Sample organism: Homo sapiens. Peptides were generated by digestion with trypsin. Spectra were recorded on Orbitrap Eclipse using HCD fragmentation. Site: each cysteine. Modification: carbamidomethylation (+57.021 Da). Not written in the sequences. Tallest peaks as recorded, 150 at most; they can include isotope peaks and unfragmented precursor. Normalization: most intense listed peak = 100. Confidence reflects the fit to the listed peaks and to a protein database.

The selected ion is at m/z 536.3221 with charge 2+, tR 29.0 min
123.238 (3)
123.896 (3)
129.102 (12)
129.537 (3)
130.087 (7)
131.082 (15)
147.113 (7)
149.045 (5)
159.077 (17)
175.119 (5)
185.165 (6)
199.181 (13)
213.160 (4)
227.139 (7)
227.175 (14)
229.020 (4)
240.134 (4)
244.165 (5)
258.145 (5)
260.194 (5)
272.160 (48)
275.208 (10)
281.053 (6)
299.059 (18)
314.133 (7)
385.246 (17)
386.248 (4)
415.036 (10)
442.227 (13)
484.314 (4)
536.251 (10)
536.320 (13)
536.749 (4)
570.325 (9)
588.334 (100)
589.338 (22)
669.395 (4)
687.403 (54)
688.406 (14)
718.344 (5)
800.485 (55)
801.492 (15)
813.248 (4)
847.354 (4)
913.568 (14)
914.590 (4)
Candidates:
1) SAILVPSEKK 0.99
Modifications: none
Mass error: -3.6 ppm
Stretches of unproven order: S1-A2, P6-E8
Fragment matches:
| m/z | ion |
|---|---|
| 588.334 | y5+ |
| 800.485 | y7+ |
| 687.403 | y6+ |
| 272.160 | b3+ |
| 589.338 | y5+ iso1 |
| 385.246 | b4+ |
| 159.077 | b2+ |
| 801.492 | y7+ iso1 |
| 131.082 | a2+ |
| 913.568 | y8+ |
| 688.406 | y6+ iso1 |
| 227.175 | internal IL |
| 442.227 | internal PSEK |
| 536.320 | parent++ |
| 199.181 | internal IL-CO |
| 129.102 | y1-H2O+ |
| 275.208 | y2+ |
| 570.325 | y5-H2O+ |
| 147.113 | y1+ |
| 130.087 | y1-NH3+ |
| 314.133 | internal PSE |
| 185.165 | internal LV-CO |
| 258.145 | internal EK |
| 244.165 | a3+ |
| 240.134 | internal EK-H2O |
| 484.314 | b5+ |
| 669.395 | y6-H2O+ |
| 213.160 | internal LV |
| 386.248 | b4+ iso1 |